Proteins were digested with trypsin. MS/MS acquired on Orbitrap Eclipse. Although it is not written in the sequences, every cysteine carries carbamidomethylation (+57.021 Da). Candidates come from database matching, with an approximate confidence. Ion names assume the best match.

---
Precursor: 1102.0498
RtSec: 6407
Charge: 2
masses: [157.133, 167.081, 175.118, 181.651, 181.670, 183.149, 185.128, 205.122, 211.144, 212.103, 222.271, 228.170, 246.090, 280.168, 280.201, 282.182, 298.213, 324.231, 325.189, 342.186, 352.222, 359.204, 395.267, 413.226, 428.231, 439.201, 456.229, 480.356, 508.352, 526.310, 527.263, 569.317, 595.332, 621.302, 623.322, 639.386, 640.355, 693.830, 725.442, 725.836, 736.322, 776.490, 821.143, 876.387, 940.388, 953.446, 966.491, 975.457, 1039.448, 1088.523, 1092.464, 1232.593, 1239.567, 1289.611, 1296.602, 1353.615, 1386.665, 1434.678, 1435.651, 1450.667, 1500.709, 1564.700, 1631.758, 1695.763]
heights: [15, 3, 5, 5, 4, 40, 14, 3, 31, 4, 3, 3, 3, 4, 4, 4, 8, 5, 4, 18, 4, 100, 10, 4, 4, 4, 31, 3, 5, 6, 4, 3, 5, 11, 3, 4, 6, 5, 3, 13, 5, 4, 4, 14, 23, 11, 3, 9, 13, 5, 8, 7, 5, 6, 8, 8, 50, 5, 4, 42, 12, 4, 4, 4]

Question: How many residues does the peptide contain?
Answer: It has 21 residues.

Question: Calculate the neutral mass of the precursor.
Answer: 2202.085 Da, the result of (m/z minus 1.00728) times 2.

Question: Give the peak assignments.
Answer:
m/z 175.118: y_1 +R
m/z 359.204: y_3 +PS
m/z 621.302: y_5 +FD
m/z 736.322: y_6 +D
m/z 940.388: y_8 +GM(ox)
m/z 1039.448: y_9 +V
m/z 1239.567: y_11 +SI
m/z 1296.602: y_12 +G
m/z 1353.615: y_13 +G
m/z 1450.667: y_14 +P
m/z 725.836: y_14 2+
m/z 1564.700: y_15 +N
m/z 1695.763: y_16 +M
m/z 953.446: y_18 2+ +PI
m/z 185.128: b_2 +AL
m/z 298.213: b_3 +L
m/z 395.267: b_4 +P
m/z 508.352: b_5 +I
m/z 639.386: b_6 +M
m/z 456.229: y_4-H2O
m/z 876.387: y_8-CH4SO
m/z 975.457: y_9-CH4SO
m/z 1232.593: y_12-CH4SO
m/z 1289.611: y_13-CH4SO
m/z 1386.665: y_14-CH4SO
m/z 1500.709: y_15-CH4SO
m/z 1631.758: y_16-CH4SO
m/z 280.201: b_3-H2O
m/z 157.133: a_2
m/z 480.356: a_5
m/z 183.149: int LP-CO
m/z 211.144: int LP
m/z 212.103: int NP
m/z 246.090: int MN
m/z 324.231: int LLP
m/z 342.186: int PIM

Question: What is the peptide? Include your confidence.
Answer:
- ALLPIMNPGGSIVGM(ox)DFDPSR (prob. 99%)

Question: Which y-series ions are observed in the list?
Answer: y1, y3, y5, y6, y8, y9, y11, y12, y13, y14, y15, y16 and y18.

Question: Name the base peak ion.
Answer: Peak m/z 359.204 -> y_3: the last 3 residues (PSR), charge 1+.